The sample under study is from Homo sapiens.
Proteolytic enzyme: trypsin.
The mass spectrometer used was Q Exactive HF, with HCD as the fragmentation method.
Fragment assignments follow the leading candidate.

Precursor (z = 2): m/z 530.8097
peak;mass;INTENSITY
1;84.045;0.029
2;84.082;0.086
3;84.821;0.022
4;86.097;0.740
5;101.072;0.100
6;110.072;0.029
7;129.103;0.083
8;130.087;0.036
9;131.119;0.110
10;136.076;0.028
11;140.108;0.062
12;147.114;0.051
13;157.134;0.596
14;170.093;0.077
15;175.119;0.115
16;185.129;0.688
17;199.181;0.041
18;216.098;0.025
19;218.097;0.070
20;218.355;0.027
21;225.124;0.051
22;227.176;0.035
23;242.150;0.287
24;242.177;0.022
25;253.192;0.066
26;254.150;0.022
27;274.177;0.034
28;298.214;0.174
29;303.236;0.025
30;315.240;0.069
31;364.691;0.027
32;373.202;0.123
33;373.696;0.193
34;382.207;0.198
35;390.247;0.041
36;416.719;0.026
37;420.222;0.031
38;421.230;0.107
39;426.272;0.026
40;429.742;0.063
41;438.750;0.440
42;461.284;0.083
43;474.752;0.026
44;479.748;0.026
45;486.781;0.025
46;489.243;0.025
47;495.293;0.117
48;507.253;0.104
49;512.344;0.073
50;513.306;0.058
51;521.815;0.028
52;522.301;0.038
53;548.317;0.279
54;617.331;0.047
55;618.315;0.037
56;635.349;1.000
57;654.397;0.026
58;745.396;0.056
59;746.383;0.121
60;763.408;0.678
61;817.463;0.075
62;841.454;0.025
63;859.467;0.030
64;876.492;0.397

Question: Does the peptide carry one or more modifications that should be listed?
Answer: Nope.

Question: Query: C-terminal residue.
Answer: K, that is, lysine.

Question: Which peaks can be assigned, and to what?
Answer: 147.114 y1 +K, 390.247 y3 +SR, 461.284 y4 +A, 548.317 y5 +S, 635.349 y6 +S, 763.408 y7 +Q, 382.207 y7++, 876.492 y8 +L, 438.750 y8++, 495.293 y9++ +L, 185.129 b2 +AL, 298.214 b3 +L, 426.272 b4 +Q, 513.306 b5 +S, 129.103 y1-H2O, 130.087 y1-NH3, 745.396 y7-H2O, 746.383 y7-NH3, 373.202 y7-H2O++, 373.696 y7-NH3++, 859.467 y8-NH3, 429.742 y8-H2O++, 486.781 y9-NH3++, 157.134 a2, 522.301 precursor-NH3++, 199.181 internal-LL-CO, 216.098 internal-QS, 227.176 internal-LL, 242.150 internal-LQ, 84.045 immonium Q-NH3, 84.082 immonium K-NH3, 86.097 immonium L/I, 101.072 immonium Q

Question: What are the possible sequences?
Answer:
  ALLQSSASRK (99%)